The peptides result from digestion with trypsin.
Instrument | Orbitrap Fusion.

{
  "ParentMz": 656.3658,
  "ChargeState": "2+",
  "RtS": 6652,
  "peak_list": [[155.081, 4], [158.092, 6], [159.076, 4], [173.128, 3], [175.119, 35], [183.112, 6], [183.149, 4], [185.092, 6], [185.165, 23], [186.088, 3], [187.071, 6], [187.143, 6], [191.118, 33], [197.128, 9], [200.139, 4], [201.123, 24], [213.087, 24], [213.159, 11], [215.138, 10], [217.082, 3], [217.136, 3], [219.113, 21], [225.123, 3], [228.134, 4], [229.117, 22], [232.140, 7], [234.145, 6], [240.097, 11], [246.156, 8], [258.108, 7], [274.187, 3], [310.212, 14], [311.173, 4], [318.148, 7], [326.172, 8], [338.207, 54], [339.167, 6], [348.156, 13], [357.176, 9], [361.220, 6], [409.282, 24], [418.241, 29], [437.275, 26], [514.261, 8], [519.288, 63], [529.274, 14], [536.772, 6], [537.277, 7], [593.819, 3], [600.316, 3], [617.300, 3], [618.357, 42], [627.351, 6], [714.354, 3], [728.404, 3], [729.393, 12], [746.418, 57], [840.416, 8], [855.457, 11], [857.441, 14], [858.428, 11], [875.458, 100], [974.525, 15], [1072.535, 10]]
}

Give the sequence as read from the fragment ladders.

Precursor neutral mass is 1310.717 Da (m/z 656.3658, charge state 2+).

From the C-terminus, the y series, with water plus one proton (19.018) as its origin:
y1 175.119: +156.101 = R
y2 274.187: +99.068 = V
y3 361.220: +87.033 = S
y4 418.241: +57.021 = G
y5 519.288: +101.047 = T
y6 618.357: +99.069 = V
y7 746.418: +128.061 = Q
y8 875.458: +129.040 = E
y9 974.525: +99.067 = V
How far from the last y ion to MH+? 337.20 = a gap of unknown composition

With a proton (1.007) as the starting point, the b ladder from the N-terminus reads:
b 225.123: +224.116 = a gap of unknown composition
b 338.207: +113.084 = L/I
b 437.275: +99.068 = V

The steps fix <gap 224.116>LVEQVTGSVR, where a mass stands for residues that they leave open. L = Leu or Ile.

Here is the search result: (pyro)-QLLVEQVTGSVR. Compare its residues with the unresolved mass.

224.116 = (pyro)-QL (calculated 224.116)
Peptide mass: 1310.719 Da (calculated).

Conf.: very strong
Explained peaks: y1-NH3 = 158.09, internal TG = 159.08, internal VT-CO = 173.13, y1 = 175.12, internal VT-H2O = 183.11, internal LV-CO = 185.17, a2 = 197.13, internal QV-CO = 200.14, internal VT = 201.12, internal LV = 213.16, b2 = 225.12, internal QV = 228.13, internal VE = 229.12, internal EQ-H2O = 240.10, internal EQ = 258.11, y2 = 274.19, a3 = 310.21, b3 = 338.21, internal VEQ-H2O = 339.17, internal VEQ = 357.18, y3 = 361.22, a4 = 409.28, y4 = 418.24, b4 = 437.28, y5 = 519.29, y6 = 618.36, y7-H2O = 728.40, y7-NH3 = 729.39, y7 = 746.42, y8-H2O = 857.44, y8-NH3 = 858.43, y8 = 875.46, y9 = 974.53